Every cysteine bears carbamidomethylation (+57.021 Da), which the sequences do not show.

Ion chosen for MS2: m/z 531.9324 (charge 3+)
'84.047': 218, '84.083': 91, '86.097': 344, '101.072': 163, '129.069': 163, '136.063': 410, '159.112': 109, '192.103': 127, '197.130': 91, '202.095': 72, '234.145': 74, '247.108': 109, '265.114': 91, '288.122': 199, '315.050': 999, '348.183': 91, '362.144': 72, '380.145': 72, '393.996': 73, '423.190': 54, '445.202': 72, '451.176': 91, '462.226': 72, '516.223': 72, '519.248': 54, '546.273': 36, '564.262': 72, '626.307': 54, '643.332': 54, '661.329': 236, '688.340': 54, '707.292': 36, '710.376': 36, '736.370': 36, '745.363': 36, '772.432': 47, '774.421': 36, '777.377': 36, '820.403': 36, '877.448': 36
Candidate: YTDALQQIGAANNSK
How sure: near certain
Close rivals: none close
Modified residues: none | Molecular formula: C67H108N20O25 | Theoretical neutral mass: 1592.7794 Da | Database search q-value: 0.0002 | Precursor neutral mass: 1592.775 Da | Order not shown by the fragments: Y1-T2, G9-A11, S14-K15
Fragment matches: 86.097 (L/I immonium); 661.329 (y7); 288.122 (int(TDA)); 101.072 (Q immonium); 247.108 (b2-H2O); 84.083 (K-NH3 immonium); 265.114 (b2); 348.183 (y3); 451.176 (b4); 234.145 (y2); 362.144 (b3-H2O); 380.145 (b3); 445.202 (y4-NH3); 462.226 (y4); 516.223 (y5-NH3); 564.262 (b5); 423.190 (a4); 643.332 (y7-H2O); 546.273 (b5-H2O); 774.421 (y8); 820.403 (b7)

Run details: Proteolysis was carried out with trypsin.